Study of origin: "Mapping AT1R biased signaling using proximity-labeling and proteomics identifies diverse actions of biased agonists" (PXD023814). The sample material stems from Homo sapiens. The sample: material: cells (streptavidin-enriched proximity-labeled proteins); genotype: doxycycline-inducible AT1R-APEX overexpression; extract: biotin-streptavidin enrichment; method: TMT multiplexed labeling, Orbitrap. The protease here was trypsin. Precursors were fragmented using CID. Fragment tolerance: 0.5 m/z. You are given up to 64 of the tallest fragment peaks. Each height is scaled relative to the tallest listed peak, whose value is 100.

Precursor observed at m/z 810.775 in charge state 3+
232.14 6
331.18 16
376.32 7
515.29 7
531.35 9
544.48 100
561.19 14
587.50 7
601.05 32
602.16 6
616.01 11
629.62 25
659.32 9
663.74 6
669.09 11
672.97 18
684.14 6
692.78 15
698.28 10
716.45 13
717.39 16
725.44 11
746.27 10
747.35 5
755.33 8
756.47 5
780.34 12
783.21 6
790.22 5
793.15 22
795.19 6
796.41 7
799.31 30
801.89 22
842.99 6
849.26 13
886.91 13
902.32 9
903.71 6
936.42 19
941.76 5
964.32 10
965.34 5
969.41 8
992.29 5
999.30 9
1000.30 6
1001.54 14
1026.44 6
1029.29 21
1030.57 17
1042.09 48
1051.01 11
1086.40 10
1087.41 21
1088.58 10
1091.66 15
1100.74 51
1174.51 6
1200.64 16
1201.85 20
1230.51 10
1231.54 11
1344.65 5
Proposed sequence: (tmt)-VQVQAFNAIGSGPWSQTVVGR
Posterior probability: 99%
Calculated monoisotopic mass: 2429.3018 Da
Bonds covered: 13 of 20
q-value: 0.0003
Species: Homo sapiens
Fragment ions: y2 (232.14) | y3 (331.18) | y9^2+ (515.29) | y5 (531.35) | y11^2+ (587.50) | b9^2+ (601.05) | y12^2+ (616.01) | b10^2+ (629.62) | y6 (659.32) | b11^2+ (672.97) | b4 (684.14) | y7 (746.27) | y7 isotope (747.35) | b5 (755.33) | b14^2+ (842.99) | b15^2+ (886.91) | b6 (902.32) | y9 (1029.29) | y10 (1086.40) | b8 (1087.41) | b8 isotope (1088.58) | b9 (1200.64) | y12 (1230.51) | b11 (1344.65)